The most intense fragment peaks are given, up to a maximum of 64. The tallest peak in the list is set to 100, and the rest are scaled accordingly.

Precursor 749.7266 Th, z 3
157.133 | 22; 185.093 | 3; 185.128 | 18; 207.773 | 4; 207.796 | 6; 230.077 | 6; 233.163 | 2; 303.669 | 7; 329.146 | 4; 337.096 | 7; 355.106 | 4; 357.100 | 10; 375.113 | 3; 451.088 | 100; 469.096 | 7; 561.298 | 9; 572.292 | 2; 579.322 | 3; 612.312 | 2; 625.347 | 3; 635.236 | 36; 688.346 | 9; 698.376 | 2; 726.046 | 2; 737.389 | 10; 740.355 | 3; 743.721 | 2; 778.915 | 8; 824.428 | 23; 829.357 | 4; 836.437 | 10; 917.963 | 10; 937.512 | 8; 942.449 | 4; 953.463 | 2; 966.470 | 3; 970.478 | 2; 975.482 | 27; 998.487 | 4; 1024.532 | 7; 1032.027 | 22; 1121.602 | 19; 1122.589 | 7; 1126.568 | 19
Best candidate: ALIDYDATLKPSLSSAGFVTR, carrying a sodium ion in place of a proton (+21.982 Da) at an undetermined site
Posterior probability: 90%
Could also be: nothing close
Source protein: Small ribosomal subunit protein uS9 (rpsI, A0A0J5WJ52)
Residues: 86-106
Assignments: y5 (579.322) | y7 (737.389) | y8 (824.428) | y9 (937.512) | y10 (1024.532) | y11 (1121.602) | y11(2+) (561.298) | y12(2+) (625.347) | y16(2+) (836.437) | y17(2+) (917.963) | y18(2+) (975.482) | y19(2+) (1032.027) | y19(3+) (688.346) | y20(3+) (726.046) | b2 (185.128) | b9 (998.487) | b10 (1126.568) | b11(2+) (612.312) | y18-H2O(2+) (966.470) | a2 (157.133) | a9 (970.478) | prec-H2O(3+) (743.721) | int(PS) (185.093)

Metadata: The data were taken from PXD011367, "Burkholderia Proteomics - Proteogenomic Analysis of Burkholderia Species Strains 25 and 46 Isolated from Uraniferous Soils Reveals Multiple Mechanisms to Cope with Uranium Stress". Derived from Burkholderia sp. H5.7(2011). Sample details: strain: SRS-46; genome: SAMN08567954; material: cells; treatment: untreated (no uranium); dose: 0 µM uranium; time: 1 day; medium: 4 M medium with 0.04% yeast extract. Protease: trypsin. Spectra were acquired on Q Exactive.